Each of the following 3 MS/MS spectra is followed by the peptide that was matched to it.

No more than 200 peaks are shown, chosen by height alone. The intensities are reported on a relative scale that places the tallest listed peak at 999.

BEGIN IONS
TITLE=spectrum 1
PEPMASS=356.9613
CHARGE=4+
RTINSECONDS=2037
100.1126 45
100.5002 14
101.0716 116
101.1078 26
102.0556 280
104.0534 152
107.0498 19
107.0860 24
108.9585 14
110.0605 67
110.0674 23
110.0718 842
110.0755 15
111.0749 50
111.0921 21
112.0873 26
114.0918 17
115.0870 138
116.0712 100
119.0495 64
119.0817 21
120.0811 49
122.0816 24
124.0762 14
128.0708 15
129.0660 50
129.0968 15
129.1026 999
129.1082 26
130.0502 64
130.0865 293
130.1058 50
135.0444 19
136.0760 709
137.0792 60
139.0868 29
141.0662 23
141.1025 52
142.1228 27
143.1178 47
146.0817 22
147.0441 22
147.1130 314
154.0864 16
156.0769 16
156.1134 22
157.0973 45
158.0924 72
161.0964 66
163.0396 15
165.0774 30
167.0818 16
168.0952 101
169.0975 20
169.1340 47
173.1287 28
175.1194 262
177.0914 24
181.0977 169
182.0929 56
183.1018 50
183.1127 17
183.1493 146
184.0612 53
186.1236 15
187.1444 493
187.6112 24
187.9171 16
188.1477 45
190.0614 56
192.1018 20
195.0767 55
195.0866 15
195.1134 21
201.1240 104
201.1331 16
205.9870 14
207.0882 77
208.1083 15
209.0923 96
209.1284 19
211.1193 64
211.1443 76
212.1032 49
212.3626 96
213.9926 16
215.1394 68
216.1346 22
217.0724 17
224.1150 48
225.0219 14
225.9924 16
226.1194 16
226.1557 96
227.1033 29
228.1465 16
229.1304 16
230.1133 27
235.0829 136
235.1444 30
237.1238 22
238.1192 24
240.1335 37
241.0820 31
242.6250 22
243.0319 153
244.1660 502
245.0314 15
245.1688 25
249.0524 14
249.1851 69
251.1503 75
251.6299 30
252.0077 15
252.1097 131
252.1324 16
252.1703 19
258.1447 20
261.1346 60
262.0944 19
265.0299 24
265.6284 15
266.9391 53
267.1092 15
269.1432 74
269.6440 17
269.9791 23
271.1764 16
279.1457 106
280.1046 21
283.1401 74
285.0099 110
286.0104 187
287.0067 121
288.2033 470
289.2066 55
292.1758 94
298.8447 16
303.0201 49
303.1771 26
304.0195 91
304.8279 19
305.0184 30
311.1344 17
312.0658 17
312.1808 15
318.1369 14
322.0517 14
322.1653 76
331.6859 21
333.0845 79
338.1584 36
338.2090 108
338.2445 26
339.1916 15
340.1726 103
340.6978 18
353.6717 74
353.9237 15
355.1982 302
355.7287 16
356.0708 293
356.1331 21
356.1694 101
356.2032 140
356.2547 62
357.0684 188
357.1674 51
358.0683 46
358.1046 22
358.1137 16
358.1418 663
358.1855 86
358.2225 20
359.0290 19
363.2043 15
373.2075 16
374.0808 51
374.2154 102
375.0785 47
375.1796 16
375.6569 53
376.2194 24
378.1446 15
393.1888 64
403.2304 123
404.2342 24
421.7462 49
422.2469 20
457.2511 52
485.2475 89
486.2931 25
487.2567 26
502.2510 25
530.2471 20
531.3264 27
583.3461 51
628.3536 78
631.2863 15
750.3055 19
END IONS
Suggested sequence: TISKARGQPLEPK
Conf.: very strong, 99%
Not ruled out: none close
Precursor mass error: +1.0 ppm
Bonds covered: 6 of 12
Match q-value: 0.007
Peak assignments: 147.1130 [y1] | 244.1660 [y2] | 373.2075 [y3] | 486.2931 [y4] | 583.3461 [y5] | 292.1758 [y5^2] | 215.1394 [b2] | 421.7462 [b8^2] | 129.1026 [y1-H2O] | 130.0865 [y1-NH3] | 226.1557 [y2-H2O] | 355.1982 [y3-H2O] | 187.1444 [a2] | 101.0716 [imm Q] | 101.1078 [imm K] | 102.0556 [imm E] | 112.0873 [imm R-NH3] | 188.1477 [a2 13C] | 245.1688 [y2 13C] | 422.2469 [b8^2 13C]

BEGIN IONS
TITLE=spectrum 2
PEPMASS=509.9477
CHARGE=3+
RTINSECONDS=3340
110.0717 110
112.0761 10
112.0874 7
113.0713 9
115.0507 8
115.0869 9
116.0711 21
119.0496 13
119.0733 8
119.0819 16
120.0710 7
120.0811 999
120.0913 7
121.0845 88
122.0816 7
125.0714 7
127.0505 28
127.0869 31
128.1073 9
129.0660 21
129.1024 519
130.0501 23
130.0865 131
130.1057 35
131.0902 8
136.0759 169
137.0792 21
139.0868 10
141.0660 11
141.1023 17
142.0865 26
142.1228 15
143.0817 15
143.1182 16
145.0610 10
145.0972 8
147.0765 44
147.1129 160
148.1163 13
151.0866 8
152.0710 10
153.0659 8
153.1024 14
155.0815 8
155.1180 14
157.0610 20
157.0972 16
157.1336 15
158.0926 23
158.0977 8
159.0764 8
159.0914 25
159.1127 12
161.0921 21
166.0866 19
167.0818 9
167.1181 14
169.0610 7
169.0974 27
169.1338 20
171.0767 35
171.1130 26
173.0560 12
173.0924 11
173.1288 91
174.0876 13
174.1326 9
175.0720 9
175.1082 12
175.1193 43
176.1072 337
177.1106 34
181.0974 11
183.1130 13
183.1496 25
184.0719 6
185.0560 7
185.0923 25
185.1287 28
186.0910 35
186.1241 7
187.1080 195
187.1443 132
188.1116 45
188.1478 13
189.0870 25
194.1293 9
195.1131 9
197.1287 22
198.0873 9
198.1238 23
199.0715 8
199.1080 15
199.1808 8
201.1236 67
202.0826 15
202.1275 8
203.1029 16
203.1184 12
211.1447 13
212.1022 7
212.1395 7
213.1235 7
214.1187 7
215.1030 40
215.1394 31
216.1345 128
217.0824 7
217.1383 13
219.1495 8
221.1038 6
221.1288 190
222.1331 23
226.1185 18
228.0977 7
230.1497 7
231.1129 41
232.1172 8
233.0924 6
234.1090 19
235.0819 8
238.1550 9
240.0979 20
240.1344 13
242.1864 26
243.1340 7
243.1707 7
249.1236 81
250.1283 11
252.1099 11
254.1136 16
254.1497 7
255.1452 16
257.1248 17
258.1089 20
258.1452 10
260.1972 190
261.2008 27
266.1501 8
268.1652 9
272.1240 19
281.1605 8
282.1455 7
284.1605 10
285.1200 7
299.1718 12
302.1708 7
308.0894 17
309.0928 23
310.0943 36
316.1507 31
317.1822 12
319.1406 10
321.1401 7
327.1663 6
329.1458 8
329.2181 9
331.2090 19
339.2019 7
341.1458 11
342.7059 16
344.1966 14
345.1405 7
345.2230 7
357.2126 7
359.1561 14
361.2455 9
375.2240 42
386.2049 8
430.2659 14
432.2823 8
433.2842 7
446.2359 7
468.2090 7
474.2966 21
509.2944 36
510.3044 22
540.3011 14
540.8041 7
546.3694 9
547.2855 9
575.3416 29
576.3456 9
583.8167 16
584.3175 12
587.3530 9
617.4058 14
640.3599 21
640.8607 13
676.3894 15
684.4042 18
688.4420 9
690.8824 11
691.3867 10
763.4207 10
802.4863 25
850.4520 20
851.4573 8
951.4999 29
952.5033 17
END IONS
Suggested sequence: FTISKTSSTTVDLK
Conf.: very strong, 99%
Not ruled out: none close
Precursor mass error: +1.4 ppm
Bonds covered: 13 of 13
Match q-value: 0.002
Peak assignments: 147.1129 [y1] | 260.1972 [y2] | 375.2240 [y3] | 474.2966 [y4] | 575.3416 [y5] | 676.3894 [y6] | 763.4207 [y7] | 850.4520 [y8] | 951.4999 [y9] | 540.3011 [y10^2] | 583.8167 [y11^2] | 640.3599 [y12^2] | 690.8824 [y13^2] | 249.1236 [b2] | 129.1024 [y1-H2O] | 130.0865 [y1-NH3] | 242.1864 [y2-H2O] | 243.1707 [y2-NH3] | 357.2126 [y3-H2O] | 231.1129 [b2-H2O] | 344.1966 [b3-H2O] | 221.1288 [a2] | 284.1605 [int(TIS-H2O)] | 299.1718 [int(SKT-H2O)] | 302.1708 [int(TIS)] | 316.1507 [int(TVD)] | 317.1822 [int(SKT)] | 329.2181 [int(ISK)] | 430.2659 [int(TISK)] | 120.0811 [imm F] | 121.0845 [imm F 13C] | 130.1057 [y1-H2O 13C] | 131.0902 [y1-NH3 13C] | 148.1163 [y1 13C] | 222.1331 [a2 13C] | 232.1172 [b2-H2O 13C] | 250.1283 [b2 13C] | 261.2008 [y2 13C] | 540.8041 [y10^2 13C] | 576.3456 [y5 13C] | 584.3175 [y11^2 13C] | 640.8607 [y12^2 13C] | 691.3867 [y13^2 13C] | 851.4573 [y8 13C] | 952.5033 [y9 13C]

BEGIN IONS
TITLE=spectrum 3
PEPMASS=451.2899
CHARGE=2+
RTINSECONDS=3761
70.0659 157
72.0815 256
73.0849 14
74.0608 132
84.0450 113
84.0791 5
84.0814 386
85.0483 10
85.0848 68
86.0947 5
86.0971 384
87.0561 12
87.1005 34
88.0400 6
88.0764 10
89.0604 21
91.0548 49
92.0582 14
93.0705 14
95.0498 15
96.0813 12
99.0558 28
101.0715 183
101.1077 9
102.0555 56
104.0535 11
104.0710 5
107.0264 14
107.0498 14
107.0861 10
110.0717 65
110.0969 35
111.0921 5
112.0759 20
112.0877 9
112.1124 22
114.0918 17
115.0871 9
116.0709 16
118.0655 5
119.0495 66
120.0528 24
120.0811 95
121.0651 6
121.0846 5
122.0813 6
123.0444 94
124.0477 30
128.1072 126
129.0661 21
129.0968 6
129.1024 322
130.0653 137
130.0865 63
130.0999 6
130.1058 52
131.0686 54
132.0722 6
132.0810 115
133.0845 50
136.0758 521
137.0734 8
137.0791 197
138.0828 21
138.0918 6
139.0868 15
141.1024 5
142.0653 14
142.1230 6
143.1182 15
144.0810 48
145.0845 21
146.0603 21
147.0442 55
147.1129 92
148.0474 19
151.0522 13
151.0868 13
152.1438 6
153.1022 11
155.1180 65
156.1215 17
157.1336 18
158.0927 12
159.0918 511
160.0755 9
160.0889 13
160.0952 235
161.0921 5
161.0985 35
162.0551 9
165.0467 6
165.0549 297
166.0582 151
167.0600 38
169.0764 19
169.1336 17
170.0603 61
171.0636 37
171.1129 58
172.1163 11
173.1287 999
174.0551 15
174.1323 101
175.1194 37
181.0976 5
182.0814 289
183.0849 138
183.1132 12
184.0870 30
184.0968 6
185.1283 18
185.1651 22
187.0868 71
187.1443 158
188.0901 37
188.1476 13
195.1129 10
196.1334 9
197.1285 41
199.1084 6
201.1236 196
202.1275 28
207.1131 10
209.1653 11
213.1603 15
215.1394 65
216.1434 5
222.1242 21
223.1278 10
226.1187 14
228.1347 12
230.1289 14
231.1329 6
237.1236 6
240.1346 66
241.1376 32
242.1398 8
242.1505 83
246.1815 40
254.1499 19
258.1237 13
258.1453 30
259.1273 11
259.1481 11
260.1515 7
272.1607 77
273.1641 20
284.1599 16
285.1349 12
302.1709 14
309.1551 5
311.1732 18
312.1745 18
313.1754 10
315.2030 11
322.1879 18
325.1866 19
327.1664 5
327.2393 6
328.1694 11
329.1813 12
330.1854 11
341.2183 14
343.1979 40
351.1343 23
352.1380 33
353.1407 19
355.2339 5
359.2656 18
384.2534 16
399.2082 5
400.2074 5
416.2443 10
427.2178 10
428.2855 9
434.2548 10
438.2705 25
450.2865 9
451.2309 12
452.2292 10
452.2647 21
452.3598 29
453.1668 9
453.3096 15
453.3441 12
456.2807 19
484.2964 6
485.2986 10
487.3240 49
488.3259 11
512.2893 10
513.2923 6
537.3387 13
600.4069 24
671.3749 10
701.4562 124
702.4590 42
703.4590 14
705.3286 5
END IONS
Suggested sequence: LSTLQLVK
Conf.: very strong, 98%
Not ruled out: none close
Precursor mass error: +0.9 ppm
Bonds covered: 6 of 7
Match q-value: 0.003
Peak assignments: 147.1129 [y1] | 246.1815 [y2] | 359.2656 [y3] | 487.3240 [y4] | 600.4069 [y5] | 701.4562 [y6] | 201.1236 [b2] | 302.1709 [b3] | 129.1024 [y1-H2O] | 130.0865 [y1-NH3] | 183.1132 [b2-H2O] | 284.1599 [b3-H2O] | 173.1287 [a2] | 325.1866 [int(TLQ-H2O)] | 341.2183 [int(QLV)] | 343.1979 [int(TLQ)] | 355.2339 [int(LQL)] | 456.2807 [int(TLQL)] | 72.0815 [imm V] | 74.0608 [imm T] | 84.0450 [imm Q-NH3] | 84.0814 [imm K-NH3] | 86.0971 [imm L/I] | 101.0715 [imm Q] | 101.1077 [imm K] | 73.0849 [imm V 13C] | 85.0483 [imm Q-NH3 13C] | 85.0848 [imm K-NH3 13C] | 87.1005 [imm L/I 13C] | 174.1323 [a2 13C] | 202.1275 [b2 13C] | 488.3259 [y4 13C] | 702.4590 [y6 13C] | 703.4590 [y6 13C2]

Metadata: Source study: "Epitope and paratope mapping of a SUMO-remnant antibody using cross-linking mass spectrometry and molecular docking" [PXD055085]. The sample is from Oryctolagus sp. 'Rabbit_OD'. Proteolytic enzyme: trypsin. Fragmentation = HCD.